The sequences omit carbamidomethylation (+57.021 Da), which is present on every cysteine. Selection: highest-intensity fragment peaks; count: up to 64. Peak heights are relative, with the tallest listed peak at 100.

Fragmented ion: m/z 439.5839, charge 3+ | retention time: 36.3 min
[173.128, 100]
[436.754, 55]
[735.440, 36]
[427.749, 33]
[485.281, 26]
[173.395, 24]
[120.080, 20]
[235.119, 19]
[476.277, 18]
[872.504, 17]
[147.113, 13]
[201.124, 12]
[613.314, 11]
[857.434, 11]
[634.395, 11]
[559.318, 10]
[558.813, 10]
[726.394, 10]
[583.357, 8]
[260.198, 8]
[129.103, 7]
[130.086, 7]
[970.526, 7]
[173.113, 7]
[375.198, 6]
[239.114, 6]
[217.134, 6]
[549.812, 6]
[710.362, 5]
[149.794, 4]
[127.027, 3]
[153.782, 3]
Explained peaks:
147.113 y1
260.198 y2
634.395 y6
735.440 y7
872.504 y8
436.754 y8^2
485.281 y9^2
558.813 y10^2
201.124 b2
129.103 y1-H2O
130.086 y1-NH3
427.749 y8-H2O^2
476.277 y9-H2O^2
549.812 y10-H2O^2
173.128 a2
235.119 PH internal
239.114 HT internal
120.080 Imm-F
559.318 y10^2 isotope
Assignment: SLFPHTFGGIIK
Assignment confidence: high
Modified residues: none | Chemical formula: C64H97N15O15 | Theoretical neutral mass: 1315.7289 Da | Error: +0.8 ppm | Intensity explained: 80% | Backbone bonds with an ion: 7 of 11 | Protein: DUF1634 domain-containing protein (FEAC_19260, A0A0D8FT74) | Location: 71-82 | Protein's organism: Ferrimicrobium acidiphilum | Neutral mass: 1315.730 Da | Peptide ends: one end was not made by the enzyme | Order not shown by the fragments: S1-L2, F7-I10

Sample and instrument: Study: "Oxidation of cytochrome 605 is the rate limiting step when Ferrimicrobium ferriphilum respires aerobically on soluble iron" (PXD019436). Organism(s): Ferrimicrobium acidiphilum DSM 19497. Sample conditions: run type: fraction series; strain: DSM 19497; material: cells; fraction: basic reverse phase fraction 04. The peptides come from proteins digested with trypsin. Setup: Orbitrap Fusion, HCD.